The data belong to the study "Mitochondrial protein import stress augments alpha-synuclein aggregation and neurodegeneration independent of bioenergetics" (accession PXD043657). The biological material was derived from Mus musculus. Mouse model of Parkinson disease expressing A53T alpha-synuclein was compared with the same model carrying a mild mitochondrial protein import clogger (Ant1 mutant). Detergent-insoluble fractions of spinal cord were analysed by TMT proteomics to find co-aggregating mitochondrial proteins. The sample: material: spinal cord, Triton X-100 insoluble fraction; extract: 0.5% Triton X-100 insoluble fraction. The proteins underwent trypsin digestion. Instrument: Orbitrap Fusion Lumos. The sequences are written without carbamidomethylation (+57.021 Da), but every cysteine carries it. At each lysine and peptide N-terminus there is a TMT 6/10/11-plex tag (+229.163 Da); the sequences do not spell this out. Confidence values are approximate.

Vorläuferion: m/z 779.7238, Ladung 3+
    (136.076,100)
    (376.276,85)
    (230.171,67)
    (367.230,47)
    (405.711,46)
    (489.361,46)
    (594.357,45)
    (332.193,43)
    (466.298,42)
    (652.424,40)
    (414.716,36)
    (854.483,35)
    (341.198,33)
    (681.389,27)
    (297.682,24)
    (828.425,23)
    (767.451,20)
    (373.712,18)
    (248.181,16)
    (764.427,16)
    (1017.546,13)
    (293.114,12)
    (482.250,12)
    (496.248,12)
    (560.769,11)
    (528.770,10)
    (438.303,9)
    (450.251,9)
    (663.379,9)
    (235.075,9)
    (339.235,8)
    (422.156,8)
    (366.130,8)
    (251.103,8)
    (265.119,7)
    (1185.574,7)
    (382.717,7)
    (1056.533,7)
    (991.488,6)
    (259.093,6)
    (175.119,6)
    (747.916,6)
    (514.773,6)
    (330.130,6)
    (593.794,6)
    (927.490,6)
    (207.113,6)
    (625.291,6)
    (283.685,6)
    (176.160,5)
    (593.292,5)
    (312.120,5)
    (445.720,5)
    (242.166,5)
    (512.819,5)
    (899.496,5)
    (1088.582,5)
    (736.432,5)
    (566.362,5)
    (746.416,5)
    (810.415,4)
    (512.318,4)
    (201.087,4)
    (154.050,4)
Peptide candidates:
  HVQSM[+15.9949]YEEAYSDYLK	0.99
Theoretical neutral mass: 2336.1400 Da; Precursor error: +4.1 ppm; Explained intensity: 86%; Backbone bonds with an ion: 14 of 14; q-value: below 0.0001; Protein: Tetraspanin-2 (Tspan2, Q922J6); Species: Mus musculus
Labelled peaks: 136.076 [imm(Y)], 201.087 [internal EA], 230.171 [intact tag], 235.075 [internal SM[+15.9949]], 251.103 [internal YS], 259.093 [internal EE], 265.119 [internal YE-CO], 293.114 [internal YE], 297.682 [b3++], 312.120 [internal EEA-H2O], 330.130 [internal EEA], 332.193 [b4-H2O++], 339.235 [a1], 341.198 [b4++], 366.130 [internal YSD], 367.230 [b1], 376.276 [y1], 405.711 [b5-H2O++], 414.716 [b5++], 422.156 [internal YEE], 438.303 [a2], 466.298 [b2], 489.361 [y2], 496.248 [b6++], 560.769 [b7++], 566.362 [a3], 594.357 [b3], 625.291 [b8++], 652.424 [y3], 663.379 [b4-H2O], 681.389 [b4], 764.427 [b5-CH4SO], 767.451 [y4], 810.415 [b5-H2O], 828.425 [b5], 854.483 [y5], 927.490 [b6-CH4SO], 991.488 [b6], 1017.546 [y6], 1056.533 [b7-CH4SO], 1088.582 [y7], 1185.574 [b8-CH4SO]